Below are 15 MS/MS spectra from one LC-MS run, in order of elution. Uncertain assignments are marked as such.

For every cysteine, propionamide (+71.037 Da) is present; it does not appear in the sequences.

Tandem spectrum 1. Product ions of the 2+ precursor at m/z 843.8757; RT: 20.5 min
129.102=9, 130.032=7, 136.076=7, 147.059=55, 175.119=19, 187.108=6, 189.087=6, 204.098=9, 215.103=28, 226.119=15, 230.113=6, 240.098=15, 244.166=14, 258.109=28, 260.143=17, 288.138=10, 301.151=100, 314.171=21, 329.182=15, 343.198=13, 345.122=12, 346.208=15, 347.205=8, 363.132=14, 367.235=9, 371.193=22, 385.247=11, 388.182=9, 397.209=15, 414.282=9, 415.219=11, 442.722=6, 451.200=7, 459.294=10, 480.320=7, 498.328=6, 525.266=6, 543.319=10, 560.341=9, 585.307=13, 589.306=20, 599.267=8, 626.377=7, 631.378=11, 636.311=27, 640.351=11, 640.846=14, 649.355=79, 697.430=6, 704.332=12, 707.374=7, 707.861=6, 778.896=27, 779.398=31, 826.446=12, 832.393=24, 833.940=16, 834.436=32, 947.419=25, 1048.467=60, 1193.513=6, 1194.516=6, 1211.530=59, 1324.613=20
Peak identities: 175.12 (y1); 347.21 (y3); 589.31 (y5); 704.33 (y6); 832.39 (y7); 947.42 (y8); 1048.47 (y9); 1211.53 (y10); 1324.61 (y11); 189.09 (b2); 363.13 (b3); 1193.51 (y10-H2O); 345.12 (b3-H2O); 301.15 (internal-QTA); 451.20 (internal-CLY); 136.08 (immonium Y); 1194.52 (y10-H2O isotope)
Interpretation: TSCLYTDQDNQTAR [99%]
Error: +3.2 ppm | Intensity explained: 36% | Bond coverage: 10 of 13 | Precursor neutral mass: 1685.737 Da | Order not fixed by the main ion series: T1-S2, N10-Q11, T12-A13

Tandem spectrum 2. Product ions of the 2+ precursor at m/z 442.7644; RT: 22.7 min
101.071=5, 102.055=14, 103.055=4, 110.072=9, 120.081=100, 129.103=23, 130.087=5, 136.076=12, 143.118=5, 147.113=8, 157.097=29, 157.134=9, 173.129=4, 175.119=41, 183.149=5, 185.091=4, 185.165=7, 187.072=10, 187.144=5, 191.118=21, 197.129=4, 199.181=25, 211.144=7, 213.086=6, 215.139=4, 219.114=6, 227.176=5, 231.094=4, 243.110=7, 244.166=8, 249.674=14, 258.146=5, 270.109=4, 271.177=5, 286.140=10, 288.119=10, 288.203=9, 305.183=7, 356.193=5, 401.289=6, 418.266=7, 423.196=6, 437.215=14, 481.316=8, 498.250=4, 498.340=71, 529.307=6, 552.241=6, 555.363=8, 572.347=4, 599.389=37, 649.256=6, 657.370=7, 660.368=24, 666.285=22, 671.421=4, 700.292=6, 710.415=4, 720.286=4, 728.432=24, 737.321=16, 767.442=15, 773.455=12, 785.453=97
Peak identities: 175.12 (y1); 288.20 (y2); 401.29 (y3); 498.34 (y4); 249.67 (y4^2); 599.39 (y5); 728.43 (y6); 785.45 (y7); 157.10 (b2); 286.14 (b3); 710.42 (b7); 271.18 (y2-NH3); 481.32 (y4-NH3); 767.44 (y7-H2O); 129.10 (a2); 258.15 (a3); 183.15 (internal-PI-CO); 187.07 (internal-GE); 199.18 (internal-II-CO); 211.14 (internal-PI); 227.18 (internal-II); 270.11 (internal-GET-H2O); 288.12 (internal-GET); 102.06 (immonium E)
Interpretation: VGETPIIR [99%]
Error: +1.7 ppm | Intensity explained: 54% | Bond coverage: 7 of 7 | Precursor neutral mass: 883.514 Da | Order not fixed by the main ion series: none

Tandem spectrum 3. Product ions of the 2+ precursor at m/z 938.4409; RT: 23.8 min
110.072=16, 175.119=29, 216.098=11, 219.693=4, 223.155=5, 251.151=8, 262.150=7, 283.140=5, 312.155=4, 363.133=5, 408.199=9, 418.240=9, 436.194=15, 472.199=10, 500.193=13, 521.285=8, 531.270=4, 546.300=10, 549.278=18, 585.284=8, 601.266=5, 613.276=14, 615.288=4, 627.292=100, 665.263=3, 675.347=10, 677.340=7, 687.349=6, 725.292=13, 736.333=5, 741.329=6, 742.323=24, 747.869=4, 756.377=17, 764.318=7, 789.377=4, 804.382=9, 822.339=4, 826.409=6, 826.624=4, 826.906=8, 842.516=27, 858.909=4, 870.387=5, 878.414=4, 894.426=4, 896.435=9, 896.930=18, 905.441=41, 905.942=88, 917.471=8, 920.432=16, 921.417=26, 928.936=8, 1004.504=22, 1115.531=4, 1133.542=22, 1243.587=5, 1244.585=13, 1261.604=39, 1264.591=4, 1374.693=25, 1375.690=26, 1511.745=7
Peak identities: 175.12 (y1); 262.15 (y2); 418.24 (y4); 546.30 (y5); 675.35 (y6); 804.38 (y7); 917.47 (y8); 1004.50 (y9); 1133.54 (y10); 1261.60 (y11); 1374.69 (y12); 1511.75 (y13); 756.38 (y13^2); 216.10 (b3); 363.13 (b4); 500.19 (b5); 613.28 (b6); 741.33 (b7); 870.39 (b8); 1115.53 (y10-H2O); 1243.59 (y11-H2O); 1244.59 (y11-NH3); 747.87 (y13-NH3^2); 436.19 (b5-CH4SO); 549.28 (b6-CH4SO); 677.34 (b7-CH4SO); 472.20 (a5); 585.28 (a6); 905.44 (precursor-CH4SO^2); 928.94 (precursor-NH3^2); 110.07 (immonium H); 905.94 (precursor-CH4SO^2 isotope); 1375.69 (y12 isotope)
Interpretation: SAGM[+15.9949]HLQESLEEQGVSR isolated at M+2 [99%]
Intensity explained: 60% | Bond coverage: 13 of 16 | Precursor neutral mass: 1874.867 Da (M+2 peak) | Order not fixed by the main ion series: S1-G3, G14-V15

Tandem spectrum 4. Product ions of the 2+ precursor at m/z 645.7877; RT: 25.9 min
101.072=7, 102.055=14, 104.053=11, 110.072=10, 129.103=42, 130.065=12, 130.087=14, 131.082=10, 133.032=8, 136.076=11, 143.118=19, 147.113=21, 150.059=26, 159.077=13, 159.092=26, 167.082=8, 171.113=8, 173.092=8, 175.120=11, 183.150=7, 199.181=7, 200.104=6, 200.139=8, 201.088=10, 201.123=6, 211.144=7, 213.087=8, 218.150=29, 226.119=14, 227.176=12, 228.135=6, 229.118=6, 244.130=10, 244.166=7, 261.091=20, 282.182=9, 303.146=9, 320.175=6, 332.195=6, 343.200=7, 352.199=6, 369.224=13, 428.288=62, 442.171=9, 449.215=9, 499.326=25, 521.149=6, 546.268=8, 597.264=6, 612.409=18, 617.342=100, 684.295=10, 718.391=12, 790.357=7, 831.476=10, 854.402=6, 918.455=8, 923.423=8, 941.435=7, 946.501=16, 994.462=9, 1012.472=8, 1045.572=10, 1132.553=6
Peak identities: 150.06 (y1); 171.11 (b2); 597.26 (b6); 684.30 (b7); 854.40 (b9); 941.44 (b10); 1012.47 (b11); 261.09 (y2-H2O); 923.42 (b10-H2O); 994.46 (b11-H2O); 143.12 (a2); 102.06 (immonium E); 104.05 (immonium M); 110.07 (immonium H)
Interpretation: GLSSDHSLGSAEM [99%]
Error: +3.9 ppm | Intensity explained: 19% | Bond coverage: 7 of 12 | Precursor neutral mass: 1289.561 Da | Order not fixed by the main ion series: G1-L2, S3-H6, L8-G9

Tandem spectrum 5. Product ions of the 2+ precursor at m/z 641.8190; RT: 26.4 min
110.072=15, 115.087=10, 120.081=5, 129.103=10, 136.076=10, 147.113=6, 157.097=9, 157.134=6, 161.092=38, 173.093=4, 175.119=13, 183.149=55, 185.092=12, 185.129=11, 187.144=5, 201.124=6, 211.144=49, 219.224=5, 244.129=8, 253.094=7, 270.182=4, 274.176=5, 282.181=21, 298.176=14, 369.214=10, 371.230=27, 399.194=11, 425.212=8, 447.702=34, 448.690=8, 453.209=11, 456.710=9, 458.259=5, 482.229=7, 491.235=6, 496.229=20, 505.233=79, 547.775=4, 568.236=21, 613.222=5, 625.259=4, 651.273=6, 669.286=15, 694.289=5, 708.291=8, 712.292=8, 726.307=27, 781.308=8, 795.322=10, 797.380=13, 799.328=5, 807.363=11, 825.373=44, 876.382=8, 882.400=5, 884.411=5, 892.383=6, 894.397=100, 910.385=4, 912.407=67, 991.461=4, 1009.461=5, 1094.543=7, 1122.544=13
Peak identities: 161.09 (y2); 274.18 (y3); 371.23 (y4); 458.26 (y5); 201.12 (b2); 453.21 (b4); 568.24 (b5); 669.29 (b6); 726.31 (b7); 825.37 (b8); 912.41 (b9); 456.71 (b9^2); 1009.46 (b10); 505.23 (b10^2); 1122.54 (b11); 651.27 (b6-H2O); 708.29 (b7-H2O); 807.36 (b8-H2O); 894.40 (b9-H2O); 447.70 (b9-H2O^2); 496.23 (b10-H2O^2); 425.21 (a4); 797.38 (a8); 884.41 (a9); 1094.54 (a11); 129.10 (internal-GV-CO); 157.10 (internal-GV); 157.13 (internal-LA-CO); 183.15 (internal-PL-CO); 185.09 (internal-SP); 185.13 (internal-LA); 211.14 (internal-PL); 244.13 (internal-GVS); 253.09 (internal-DH); 282.18 (internal-PLA); 298.18 (internal-SPL); 369.21 (internal-SPLA); 110.07 (immonium H)
Interpretation: LSDHDTGVSPLAA [99%]
Error: +2.6 ppm | Intensity explained: 83% | Bond coverage: 9 of 12 | Precursor neutral mass: 1281.623 Da | Order not fixed by the main ion series: L1-S2, D3-H4

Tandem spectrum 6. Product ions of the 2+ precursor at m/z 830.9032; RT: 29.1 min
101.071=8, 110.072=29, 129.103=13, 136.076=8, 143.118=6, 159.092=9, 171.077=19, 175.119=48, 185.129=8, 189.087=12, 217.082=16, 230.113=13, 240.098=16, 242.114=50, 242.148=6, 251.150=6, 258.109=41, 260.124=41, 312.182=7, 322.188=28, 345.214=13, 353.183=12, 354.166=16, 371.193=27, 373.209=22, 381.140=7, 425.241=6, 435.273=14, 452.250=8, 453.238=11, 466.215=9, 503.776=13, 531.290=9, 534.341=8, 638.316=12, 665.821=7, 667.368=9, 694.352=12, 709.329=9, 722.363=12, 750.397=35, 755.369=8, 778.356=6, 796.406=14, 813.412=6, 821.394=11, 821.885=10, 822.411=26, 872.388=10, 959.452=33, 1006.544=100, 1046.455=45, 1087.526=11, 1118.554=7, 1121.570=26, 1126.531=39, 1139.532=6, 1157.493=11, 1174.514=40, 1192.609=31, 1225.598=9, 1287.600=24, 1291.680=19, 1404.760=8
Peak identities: 175.12 (y1); 531.29 (y5); 694.35 (y6); 822.41 (y7); 1087.53 (y9); 665.82 (y11^2); 722.36 (y12^2); 217.08 (b2); 189.09 (a2); 821.39 (precursor-H2O^2); 821.89 (precursor-NH3^2); 101.07 (immonium Q); 110.07 (immonium H); 136.08 (immonium Y); 159.09 (immonium W)
Interpretation: SELGWQHQYGGLER isolated at M+1 [95%]
Intensity explained: 20% | Bond coverage: 7 of 13 | Precursor neutral mass: 1659.792 Da (M+1 peak) | Order not fixed by the main ion series: S1-E2, G4-W5, Q6-H7, G10-E13
Looks chimeric with: STALLQSSYNYQER (2+), giving 260.12 (b3); 373.21 (b4); 709.33 (y5); 872.39 (y6); 1046.46 (y8); 1174.51 (y9); 1287.60 (y10)

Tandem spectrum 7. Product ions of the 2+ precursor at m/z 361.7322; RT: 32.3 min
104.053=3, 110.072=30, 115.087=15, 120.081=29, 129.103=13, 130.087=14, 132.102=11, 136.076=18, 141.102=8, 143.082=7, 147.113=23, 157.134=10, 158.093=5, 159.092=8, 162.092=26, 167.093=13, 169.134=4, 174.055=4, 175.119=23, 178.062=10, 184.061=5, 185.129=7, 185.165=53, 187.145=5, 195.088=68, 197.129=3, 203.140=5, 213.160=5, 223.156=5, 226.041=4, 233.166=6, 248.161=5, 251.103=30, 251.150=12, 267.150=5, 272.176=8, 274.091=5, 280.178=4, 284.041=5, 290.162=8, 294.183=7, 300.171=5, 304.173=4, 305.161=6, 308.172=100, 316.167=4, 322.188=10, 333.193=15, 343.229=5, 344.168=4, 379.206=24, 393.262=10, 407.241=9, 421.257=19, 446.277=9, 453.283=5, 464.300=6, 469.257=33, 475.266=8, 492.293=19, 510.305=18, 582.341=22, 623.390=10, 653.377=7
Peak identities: 132.10 (y1); 203.14 (y2); 453.28 (y4); 510.31 (y5); 623.39 (y6); 213.16 (b2); 407.24 (b4); 185.13 (y2-H2O); 185.17 (a2); 110.07 (immonium H)
Interpretation: VIGHLAL [90%]
Error: +1.6 ppm | Intensity explained: 17% | Bond coverage: 6 of 6 | Precursor neutral mass: 721.450 Da | Order not fixed by the main ion series: none

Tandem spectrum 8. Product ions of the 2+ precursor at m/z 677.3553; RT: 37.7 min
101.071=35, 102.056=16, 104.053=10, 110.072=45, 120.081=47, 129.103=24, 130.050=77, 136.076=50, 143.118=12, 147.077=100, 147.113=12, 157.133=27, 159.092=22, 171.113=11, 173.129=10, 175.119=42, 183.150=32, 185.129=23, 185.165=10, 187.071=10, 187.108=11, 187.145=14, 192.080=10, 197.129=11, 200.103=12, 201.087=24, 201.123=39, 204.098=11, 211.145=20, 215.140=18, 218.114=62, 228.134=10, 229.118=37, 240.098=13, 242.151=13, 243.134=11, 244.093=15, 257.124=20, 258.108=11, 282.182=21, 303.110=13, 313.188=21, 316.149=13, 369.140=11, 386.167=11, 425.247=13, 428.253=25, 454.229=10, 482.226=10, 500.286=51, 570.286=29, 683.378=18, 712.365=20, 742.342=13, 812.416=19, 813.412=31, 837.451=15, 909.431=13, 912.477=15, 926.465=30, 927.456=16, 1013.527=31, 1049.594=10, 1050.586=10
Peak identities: 147.08 (y1); 218.11 (y2); 428.25 (y4); 185.13 (b2); 313.19 (b3); 570.29 (b5); 683.38 (b6); 812.42 (b7); 926.47 (b8); 130.05 (y1-NH3); 200.10 (y2-H2O); 201.09 (y2-NH3); 909.43 (b8-NH3); 157.13 (a2); 282.18 (internal-PLA); 386.17 (internal-QQE); 454.23 (internal-IENP); 101.07 (immonium Q); 102.06 (immonium E)
Interpretation: AIQQEIENPLAQ [99%]
Error: +1.8 ppm | Intensity explained: 40% | Bond coverage: 8 of 11 | Precursor neutral mass: 1352.696 Da | Order not fixed by the main ion series: A1-I2, Q4-E5, P9-L10

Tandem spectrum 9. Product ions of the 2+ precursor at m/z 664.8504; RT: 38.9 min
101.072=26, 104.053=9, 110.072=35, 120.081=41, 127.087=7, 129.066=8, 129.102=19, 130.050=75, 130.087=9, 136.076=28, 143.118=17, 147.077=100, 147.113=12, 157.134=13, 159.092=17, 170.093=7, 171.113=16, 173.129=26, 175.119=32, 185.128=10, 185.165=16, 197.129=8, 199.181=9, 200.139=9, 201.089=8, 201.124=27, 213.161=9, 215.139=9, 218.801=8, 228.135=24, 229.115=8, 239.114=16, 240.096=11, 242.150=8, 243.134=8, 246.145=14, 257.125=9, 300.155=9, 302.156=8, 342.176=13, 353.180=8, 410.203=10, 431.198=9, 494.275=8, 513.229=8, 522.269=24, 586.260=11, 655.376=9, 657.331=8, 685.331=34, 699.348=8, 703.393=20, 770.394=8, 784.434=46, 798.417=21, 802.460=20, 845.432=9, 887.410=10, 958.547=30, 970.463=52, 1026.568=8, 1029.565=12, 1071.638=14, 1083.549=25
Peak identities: 147.08 (y1); 246.15 (y2); 201.09 (b2); 522.27 (b5); 685.33 (b6); 798.42 (b7); 970.46 (b9); 1083.55 (b10); 129.07 (y1-H2O); 130.05 (y1-NH3); 228.14 (y2-H2O); 494.28 (a5); 101.07 (immonium Q); 110.07 (immonium H); 136.08 (immonium Y)
Interpretation: AEAIHYIGDLVQ [99%]
Error: +6.8 ppm | Intensity explained: 42% | Bond coverage: 7 of 11 | Precursor neutral mass: 1327.686 Da | Order not fixed by the main ion series: A1-E2, A3-H5, G8-D9

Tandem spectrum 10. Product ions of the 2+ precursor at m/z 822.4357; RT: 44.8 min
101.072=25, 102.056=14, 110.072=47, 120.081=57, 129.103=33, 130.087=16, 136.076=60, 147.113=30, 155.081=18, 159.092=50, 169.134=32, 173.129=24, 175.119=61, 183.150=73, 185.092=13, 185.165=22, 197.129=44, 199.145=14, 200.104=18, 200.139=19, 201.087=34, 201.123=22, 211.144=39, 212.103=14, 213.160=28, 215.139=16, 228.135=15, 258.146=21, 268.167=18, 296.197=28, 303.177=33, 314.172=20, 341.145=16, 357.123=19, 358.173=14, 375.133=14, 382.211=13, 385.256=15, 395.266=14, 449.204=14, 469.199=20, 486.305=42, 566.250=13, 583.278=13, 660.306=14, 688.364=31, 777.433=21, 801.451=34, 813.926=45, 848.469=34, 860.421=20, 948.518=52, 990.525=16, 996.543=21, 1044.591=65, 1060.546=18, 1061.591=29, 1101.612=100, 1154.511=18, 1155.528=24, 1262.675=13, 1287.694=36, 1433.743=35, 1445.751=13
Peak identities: 175.12 (y1); 385.26 (y3); 486.31 (y4); 688.36 (y6); 801.45 (y7); 948.52 (y8); 1061.59 (y9); 1262.68 (y11); 1433.74 (y13); 211.14 (b2); 268.17 (b3); 382.21 (b4); 183.15 (a2); 813.93 (precursor-NH3^2); 120.08 (immonium F)
Interpretation: PLGNSNLFLSDTPLR [90%]
Error: -6.7 ppm | Intensity explained: 31% | Bond coverage: 10 of 14 | Precursor neutral mass: 1642.857 Da | Order not fixed by the main ion series: P1-L2, S5-N6, S10-D11, P13-L14

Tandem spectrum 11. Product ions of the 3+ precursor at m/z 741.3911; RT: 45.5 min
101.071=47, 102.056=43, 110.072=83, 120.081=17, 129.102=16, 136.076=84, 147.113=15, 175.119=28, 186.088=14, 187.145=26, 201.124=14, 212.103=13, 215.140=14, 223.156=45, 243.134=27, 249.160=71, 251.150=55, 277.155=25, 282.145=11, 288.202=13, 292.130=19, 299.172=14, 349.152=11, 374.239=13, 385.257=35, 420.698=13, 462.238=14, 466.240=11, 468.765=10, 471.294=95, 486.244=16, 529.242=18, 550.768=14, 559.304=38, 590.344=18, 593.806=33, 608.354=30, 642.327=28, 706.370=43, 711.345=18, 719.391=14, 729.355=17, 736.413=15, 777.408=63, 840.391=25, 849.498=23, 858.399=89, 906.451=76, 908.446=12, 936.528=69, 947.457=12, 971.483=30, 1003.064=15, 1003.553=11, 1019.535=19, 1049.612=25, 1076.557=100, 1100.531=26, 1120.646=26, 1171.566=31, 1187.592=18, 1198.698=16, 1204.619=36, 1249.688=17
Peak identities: 147.11 (y1); 374.24 (y3); 471.29 (y4); 608.35 (y5); 736.41 (y6); 849.50 (y7); 936.53 (y8); 468.77 (y8^2); 1049.61 (y9); 1120.65 (y10); 1249.69 (y11); 251.15 (b2); 529.24 (b4); 642.33 (b5); 729.36 (b6); 858.40 (b7); 971.48 (b8); 486.24 (b8^2); 1100.53 (b9); 550.77 (b9^2); 1171.57 (b10); 129.10 (y1-H2O); 719.39 (y6-NH3); 711.35 (b6-H2O); 840.39 (b7-H2O); 420.70 (b7-H2O^2); 223.16 (a2); 201.12 (internal-LS); 212.10 (internal-PN); 215.14 (internal-EL-CO); 243.13 (internal-EL); 249.16 (internal-LY-CO); 277.16 (internal-LY); 466.24 (internal-SLQH); 101.07 (immonium Q); 102.06 (immonium E); 110.07 (immonium H); 136.08 (immonium Y)
Interpretation: HLYDLSELEALSLQHPNLK isolated at M+2 [90%]
Intensity explained: 63% | Bond coverage: 15 of 18 | Precursor neutral mass: 2221.151 Da (M+2 peak) | Order not fixed by the main ion series: H1-L2, Y3-D4, N17-L18

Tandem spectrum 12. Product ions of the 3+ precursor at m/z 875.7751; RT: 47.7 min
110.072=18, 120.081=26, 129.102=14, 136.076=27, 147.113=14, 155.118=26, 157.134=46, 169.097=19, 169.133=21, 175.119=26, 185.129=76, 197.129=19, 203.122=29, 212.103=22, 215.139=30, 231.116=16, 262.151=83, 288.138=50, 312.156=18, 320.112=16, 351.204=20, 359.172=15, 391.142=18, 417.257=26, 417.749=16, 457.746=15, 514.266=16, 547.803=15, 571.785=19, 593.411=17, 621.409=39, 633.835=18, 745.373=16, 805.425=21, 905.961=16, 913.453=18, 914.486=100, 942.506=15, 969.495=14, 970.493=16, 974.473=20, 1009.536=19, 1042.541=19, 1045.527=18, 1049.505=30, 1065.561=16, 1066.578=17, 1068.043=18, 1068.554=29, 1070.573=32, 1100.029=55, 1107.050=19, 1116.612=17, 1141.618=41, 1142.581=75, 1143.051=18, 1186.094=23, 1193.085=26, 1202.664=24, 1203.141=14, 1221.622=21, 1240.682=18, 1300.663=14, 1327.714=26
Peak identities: 175.12 (y1); 914.49 (y8); 457.75 (y8^2); 1070.57 (y10); 1141.62 (y11); 1240.68 (y12); 1327.71 (y13); 1068.04 (y20^2); 231.12 (b2); 288.14 (b3); 1143.05 (b23-H2O^2); 203.12 (a2); 320.11 (internal-MGM); 110.07 (immonium H); 120.08 (immonium F); 136.08 (immonium Y); 1068.55 (y20^2 isotope)
Interpretation: VMGMAPVGYYDLSVAGVPVHSTAFR isolated at M+1 [90%]
Intensity explained: 30% | Bond coverage: 9 of 24 | Precursor neutral mass: 2624.303 Da (M+1 peak) | Order not fixed by the main ion series: V1-M2, M4-A5, P6-L12, G16-V17, P18-F24

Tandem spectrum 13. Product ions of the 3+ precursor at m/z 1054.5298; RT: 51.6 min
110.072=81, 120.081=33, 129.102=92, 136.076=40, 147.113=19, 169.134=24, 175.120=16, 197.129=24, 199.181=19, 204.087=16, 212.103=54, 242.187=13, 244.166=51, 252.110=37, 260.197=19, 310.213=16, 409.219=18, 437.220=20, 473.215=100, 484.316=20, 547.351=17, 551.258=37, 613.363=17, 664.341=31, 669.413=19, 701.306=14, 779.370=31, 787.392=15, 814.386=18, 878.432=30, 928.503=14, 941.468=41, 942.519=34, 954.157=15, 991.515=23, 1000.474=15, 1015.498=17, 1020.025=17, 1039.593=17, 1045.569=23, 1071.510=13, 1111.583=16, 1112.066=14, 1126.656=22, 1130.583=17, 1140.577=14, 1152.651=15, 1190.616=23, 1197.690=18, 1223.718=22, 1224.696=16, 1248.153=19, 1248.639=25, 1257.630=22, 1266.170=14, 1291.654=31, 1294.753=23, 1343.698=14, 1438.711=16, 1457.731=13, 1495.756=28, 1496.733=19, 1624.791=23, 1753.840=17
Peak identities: 147.11 (y1); 244.17 (y2); 1126.66 (y11); 1197.69 (y12); 1000.47 (b11); 1071.51 (b12); 129.10 (y1-H2O); 136.08 (immonium Y)
Interpretation: AAAEQTSGVNAAMAYGTDGPVAALGLQTLADPK isolated at M+2 [60%]
Precursor neutral mass: 3160.568 Da (M+2 peak)

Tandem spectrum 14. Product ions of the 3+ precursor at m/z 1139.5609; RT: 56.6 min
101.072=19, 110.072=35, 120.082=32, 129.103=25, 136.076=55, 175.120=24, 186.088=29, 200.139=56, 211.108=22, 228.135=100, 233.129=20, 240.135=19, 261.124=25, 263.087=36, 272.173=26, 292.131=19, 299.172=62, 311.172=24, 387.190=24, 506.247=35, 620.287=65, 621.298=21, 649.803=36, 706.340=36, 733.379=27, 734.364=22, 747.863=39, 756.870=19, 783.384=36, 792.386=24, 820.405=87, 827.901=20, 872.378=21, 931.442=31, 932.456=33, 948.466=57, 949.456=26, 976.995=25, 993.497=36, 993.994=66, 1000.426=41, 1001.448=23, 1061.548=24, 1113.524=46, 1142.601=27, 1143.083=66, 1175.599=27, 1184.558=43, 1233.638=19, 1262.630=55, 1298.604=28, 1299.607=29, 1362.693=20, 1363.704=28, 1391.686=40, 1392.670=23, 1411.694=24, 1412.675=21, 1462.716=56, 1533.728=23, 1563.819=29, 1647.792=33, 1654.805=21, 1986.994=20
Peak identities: 506.25 (y4); 620.29 (y5); 733.38 (y6); 820.41 (y7); 948.47 (y8); 1061.55 (y9); 1175.60 (y10); 1262.63 (y11); 1391.69 (y12); 1462.72 (y13); 1533.73 (y14); 1647.79 (y15); 872.38 (b7); 1000.43 (b9); 1113.52 (b10); 1184.56 (b11); 1298.60 (b12); 649.80 (b12^2); 1411.69 (b13); 706.34 (b13^2); 756.87 (b14^2); 792.39 (b15^2); 1654.81 (b16); 827.90 (b16^2); 977.00 (b19^2); 129.10 (y1-H2O); 387.19 (y3-H2O); 931.44 (y8-NH3); 1986.99 (y19-NH3); 993.50 (y19-H2O^2); 993.99 (y19-NH3^2); 1143.08 (y22-NH3^2); 747.86 (b14-H2O^2); 783.38 (b15-H2O^2); 932.46 (b18-H2O^2); 186.09 (internal-QG); 200.14 (internal-NL-CO); 228.14 (internal-NL); 299.17 (internal-LAN); 101.07 (immonium Q); 110.07 (immonium H); 120.08 (immonium F); 1299.61 (b12 isotope)
Interpretation: VDMFNHQGALANLTAAINAAESNIQSLNTEEK isolated at M+2 [99%]
Intensity explained: 76% | Bond coverage: 21 of 31 | Precursor neutral mass: 3415.661 Da (M+2 peak) | Order not fixed by the main ion series: V1-Q7, G8-A9, T29-K32

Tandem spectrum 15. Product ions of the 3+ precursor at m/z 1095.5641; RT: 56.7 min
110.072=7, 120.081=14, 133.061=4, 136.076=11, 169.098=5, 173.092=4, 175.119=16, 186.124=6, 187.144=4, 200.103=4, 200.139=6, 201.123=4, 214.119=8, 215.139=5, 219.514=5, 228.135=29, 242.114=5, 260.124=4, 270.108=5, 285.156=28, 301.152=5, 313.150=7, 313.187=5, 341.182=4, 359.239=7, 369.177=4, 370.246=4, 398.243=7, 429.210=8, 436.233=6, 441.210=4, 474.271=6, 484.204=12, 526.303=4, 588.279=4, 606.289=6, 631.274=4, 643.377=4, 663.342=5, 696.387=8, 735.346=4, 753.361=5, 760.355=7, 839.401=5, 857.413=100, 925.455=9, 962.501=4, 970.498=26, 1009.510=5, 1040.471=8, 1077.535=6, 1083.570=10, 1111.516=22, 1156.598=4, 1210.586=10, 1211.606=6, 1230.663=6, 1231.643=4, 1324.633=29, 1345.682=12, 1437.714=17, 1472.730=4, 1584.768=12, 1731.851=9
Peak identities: 175.12 (y1); 359.24 (y3); 474.27 (y4); 760.36 (y7); 857.41 (y8); 429.21 (y8^2); 970.50 (y9); 1083.57 (y10); 1230.66 (y11); 1345.68 (y12); 228.14 (b2); 285.16 (b3); 398.24 (b4); 839.40 (y8-H2O); 200.14 (a2); 370.25 (a4); 201.12 (internal-SI); 270.11 (internal-PDG); 369.18 (internal-PDGV); 484.20 (internal-PDGVD); 631.27 (internal-PDGVDF); 120.08 (immonium F)
Interpretation: NLGIPVFSIVDTNSNPDGVDFIIPGNDDAIR [90%]
Error: +10.5 ppm | Intensity explained: 52% | Bond coverage: 12 of 30 | Precursor neutral mass: 3283.670 Da | Order not fixed by the main ion series: N1-L2, P5-V19, G25-D27, A29-I30

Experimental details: Cleavage enzyme: trypsin. The peptides were measured on Q Exactive.